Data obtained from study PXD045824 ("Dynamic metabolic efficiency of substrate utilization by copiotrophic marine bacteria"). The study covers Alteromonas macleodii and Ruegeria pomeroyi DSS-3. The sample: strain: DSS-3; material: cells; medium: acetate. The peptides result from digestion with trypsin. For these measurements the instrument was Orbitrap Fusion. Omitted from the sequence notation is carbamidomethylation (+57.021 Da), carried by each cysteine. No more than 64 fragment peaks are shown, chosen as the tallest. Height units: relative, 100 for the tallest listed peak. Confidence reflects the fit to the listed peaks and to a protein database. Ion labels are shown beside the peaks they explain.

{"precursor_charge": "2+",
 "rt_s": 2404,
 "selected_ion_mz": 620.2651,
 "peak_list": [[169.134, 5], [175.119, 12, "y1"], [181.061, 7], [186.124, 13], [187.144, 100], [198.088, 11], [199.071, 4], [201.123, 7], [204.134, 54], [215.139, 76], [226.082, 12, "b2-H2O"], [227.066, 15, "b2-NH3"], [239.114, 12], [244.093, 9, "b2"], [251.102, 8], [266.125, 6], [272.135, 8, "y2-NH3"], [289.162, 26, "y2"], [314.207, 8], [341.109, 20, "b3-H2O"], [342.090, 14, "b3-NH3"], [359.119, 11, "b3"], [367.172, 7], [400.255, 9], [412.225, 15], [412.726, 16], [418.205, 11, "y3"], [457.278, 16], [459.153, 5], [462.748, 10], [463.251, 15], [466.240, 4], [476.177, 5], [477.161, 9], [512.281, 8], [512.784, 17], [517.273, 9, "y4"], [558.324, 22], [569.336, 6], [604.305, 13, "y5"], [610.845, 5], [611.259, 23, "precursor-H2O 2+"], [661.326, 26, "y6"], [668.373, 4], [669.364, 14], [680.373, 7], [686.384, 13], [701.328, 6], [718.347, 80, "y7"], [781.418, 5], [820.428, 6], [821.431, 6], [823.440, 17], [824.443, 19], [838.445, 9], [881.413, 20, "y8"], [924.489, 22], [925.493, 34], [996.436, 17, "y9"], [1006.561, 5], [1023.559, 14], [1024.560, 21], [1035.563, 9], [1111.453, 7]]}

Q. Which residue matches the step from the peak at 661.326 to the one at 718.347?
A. The gap is 57.021, which matches glycine (G), residue mass 57.021.

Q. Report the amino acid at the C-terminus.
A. Arginine, written R.

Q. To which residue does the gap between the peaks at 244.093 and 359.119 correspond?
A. For a gap of 115.026, the match is aspartate (D), with residue mass 115.027.

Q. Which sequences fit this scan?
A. QDDYGGSVENR (high, 99%)
Probably mixed in: TLVTHQTGPVGK, charge 2, m/z 619.35; its peaks: 204.134: y2, 215.139: b2, 314.207: b3, 400.255: y4, 457.278: y5, 558.324: y6, 680.373: b6, 686.384: y7, 781.418: b7, 823.440: y8, 838.445: b8, 924.489: y9, 1023.559: y10